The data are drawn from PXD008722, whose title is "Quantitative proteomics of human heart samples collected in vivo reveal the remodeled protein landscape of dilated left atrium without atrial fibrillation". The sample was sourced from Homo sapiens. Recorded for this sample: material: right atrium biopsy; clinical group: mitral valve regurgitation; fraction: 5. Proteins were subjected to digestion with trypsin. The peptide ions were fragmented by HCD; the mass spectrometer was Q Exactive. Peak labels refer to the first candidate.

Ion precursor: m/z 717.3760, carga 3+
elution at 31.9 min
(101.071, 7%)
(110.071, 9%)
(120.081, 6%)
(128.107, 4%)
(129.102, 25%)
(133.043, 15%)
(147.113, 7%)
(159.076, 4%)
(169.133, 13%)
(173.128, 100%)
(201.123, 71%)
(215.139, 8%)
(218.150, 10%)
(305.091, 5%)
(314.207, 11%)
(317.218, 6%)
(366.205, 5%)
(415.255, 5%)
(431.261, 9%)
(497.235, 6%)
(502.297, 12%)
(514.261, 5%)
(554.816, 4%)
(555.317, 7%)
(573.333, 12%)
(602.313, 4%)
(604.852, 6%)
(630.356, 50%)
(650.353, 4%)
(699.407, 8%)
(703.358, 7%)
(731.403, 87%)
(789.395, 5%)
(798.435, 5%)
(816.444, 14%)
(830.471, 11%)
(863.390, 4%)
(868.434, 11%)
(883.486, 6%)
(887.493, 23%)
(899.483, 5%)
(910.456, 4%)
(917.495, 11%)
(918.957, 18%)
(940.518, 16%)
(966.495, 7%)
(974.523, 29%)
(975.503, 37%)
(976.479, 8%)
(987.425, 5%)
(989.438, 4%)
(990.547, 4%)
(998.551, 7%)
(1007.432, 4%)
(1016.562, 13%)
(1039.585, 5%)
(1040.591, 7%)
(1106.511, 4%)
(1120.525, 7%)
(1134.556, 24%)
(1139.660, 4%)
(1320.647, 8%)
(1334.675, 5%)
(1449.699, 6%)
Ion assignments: y1-H2O+ (129.102), imm C(cam) (133.043), y1+ (147.113), internal TG (159.076), a2+ (173.128), b2+ (201.123), internal LT (215.139), y2+ (218.150), internal C[Carbamidomethyl]SG (305.091), b3+ (314.207), y3+ (317.218), y8++ (366.205), b4+ (415.255), y4+ (431.261), y5+ (502.297), b6-H2O+ (555.317), y7+ (630.356), y8+ (731.403), b16++ (789.395), b8-H2O+ (798.435), b8+ (816.444), y9+ (830.471), y18++ (868.434), y10+ (887.493), b9-H2O+ (899.483), b9+ (917.495), y19++ (918.957), y20-H2O++ (966.495), y11+ (974.523), y20++ (975.503), b10-H2O+ (998.551), b10+ (1016.562), y12+ (1134.556), b13+ (1320.647), y14+ (1334.675), y15+ (1449.699)
First choice: TVLTGTKDTVC[Carbamidomethyl]SGVTGAANVAK (confidence 0.99)
Monoisotopic mass: 2149.1049 Da; Mass error: +0.6 ppm; Intensity explained: 79%; Precursor neutral mass: 2149.106 Da; Residues whose order the peaks leave open: T1-V2, G5-K7